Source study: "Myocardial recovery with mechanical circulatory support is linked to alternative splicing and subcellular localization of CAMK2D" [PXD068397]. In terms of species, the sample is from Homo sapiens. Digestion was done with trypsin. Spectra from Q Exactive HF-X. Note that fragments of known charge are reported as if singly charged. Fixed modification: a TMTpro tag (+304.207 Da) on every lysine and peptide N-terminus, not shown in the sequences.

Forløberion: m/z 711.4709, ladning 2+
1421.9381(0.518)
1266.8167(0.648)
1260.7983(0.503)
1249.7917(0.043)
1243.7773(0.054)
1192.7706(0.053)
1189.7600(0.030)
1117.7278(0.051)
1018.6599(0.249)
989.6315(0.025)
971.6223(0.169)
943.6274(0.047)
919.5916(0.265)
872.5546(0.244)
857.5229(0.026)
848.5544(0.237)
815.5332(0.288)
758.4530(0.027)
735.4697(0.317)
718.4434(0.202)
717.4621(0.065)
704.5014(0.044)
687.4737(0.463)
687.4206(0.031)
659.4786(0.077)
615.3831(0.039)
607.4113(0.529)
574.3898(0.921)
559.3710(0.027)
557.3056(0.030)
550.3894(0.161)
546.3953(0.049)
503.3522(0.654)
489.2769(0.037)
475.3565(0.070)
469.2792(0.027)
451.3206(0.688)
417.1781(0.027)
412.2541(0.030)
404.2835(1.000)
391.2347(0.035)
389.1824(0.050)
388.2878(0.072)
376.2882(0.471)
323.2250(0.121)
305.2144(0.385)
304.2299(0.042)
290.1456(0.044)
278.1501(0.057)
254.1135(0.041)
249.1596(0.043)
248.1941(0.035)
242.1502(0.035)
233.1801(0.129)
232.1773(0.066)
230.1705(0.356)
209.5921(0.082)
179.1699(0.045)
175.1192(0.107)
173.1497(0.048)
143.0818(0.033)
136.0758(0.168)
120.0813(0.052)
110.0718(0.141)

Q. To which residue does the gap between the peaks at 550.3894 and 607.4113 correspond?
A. The peaks are 57.0219 apart, matching glycine (G) with residue mass 57.0215.

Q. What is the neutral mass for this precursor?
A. It is 1420.927 Da, since (m/z − 1.00728) × 2 gives that value.

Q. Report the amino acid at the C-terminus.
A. It is lysine (K).

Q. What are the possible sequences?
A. VVAIQGVK, firm

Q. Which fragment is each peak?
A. y1 = 451.3206, y2 = 550.3894, y3 = 607.4113, y4 = 735.4697, y5 = 848.5544, y6 = 919.5916, y7 = 1018.6599, b1 = 404.2835, b2 = 503.3522, b3 = 574.3898, b4 = 687.4737, b5 = 815.5332, b6 = 872.5546, b7 = 971.6223, y4-H2O = 717.4621, y4-NH3 = 718.4434, a1 = 376.2882, a2 = 475.3565, a3 = 546.3953, a4 = 659.4786, a7 = 943.6274, p = 1421.9381, int IQ = 242.1502, int VAIQ = 412.2541, tag ion = 305.2144

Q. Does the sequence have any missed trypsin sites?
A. None present.

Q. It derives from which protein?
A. Fibroblast growth factor 14 (FGF14, Q92915), residues 113 to 120 (shared; other genes: 1).